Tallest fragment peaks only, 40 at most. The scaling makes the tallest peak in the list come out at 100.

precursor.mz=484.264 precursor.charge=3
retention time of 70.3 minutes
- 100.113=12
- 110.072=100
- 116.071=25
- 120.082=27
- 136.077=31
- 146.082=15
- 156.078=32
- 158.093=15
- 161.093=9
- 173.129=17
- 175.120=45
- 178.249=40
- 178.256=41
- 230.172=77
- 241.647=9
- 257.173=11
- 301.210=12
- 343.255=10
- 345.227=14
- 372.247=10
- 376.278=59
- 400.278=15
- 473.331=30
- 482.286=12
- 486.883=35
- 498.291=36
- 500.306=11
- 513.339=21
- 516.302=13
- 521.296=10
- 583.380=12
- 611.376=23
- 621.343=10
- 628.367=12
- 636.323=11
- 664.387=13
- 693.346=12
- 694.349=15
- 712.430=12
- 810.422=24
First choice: (tmt)-SGFDGIYHAVR - 0.99
Modified residues: a TMT 6/10/11-plex tag on the N-terminus; Elemental formula: C63[13C]4H100N17[15N]O18; Monoisotopic mass: 1449.7568 Da; Share of listed intensity explained: 39%; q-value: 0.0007; From protein: Radical SAM domain protein (Dhaf_1926, B8FR51); Residues: 159-169; Neutral mass: 1449.770 Da
Fragment assignments:
* 175.120 = y1
* 345.227 = y3
* 482.286 = y4
* 241.647 = y4(2+)
* 521.296 = b3
* 636.323 = b4
* 693.346 = b5
* 158.093 = y1-NH3
* 110.072 = Imm-H
* 120.082 = Imm-F
* 136.077 = Imm-Y
* 230.172 = tag ion

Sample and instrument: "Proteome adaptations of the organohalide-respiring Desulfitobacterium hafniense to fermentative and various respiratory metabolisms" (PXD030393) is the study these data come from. The sample was prepared from Desulfitobacterium hafniense DCB-2. Sample details: strain: DCB-2; material: cells; extract: OFF-Gel peptide fraction; fraction: 10. Proteolysis was carried out with trypsin. The mass spectrometer used was Orbitrap Fusion Lumos, with HCD as the fragmentation method.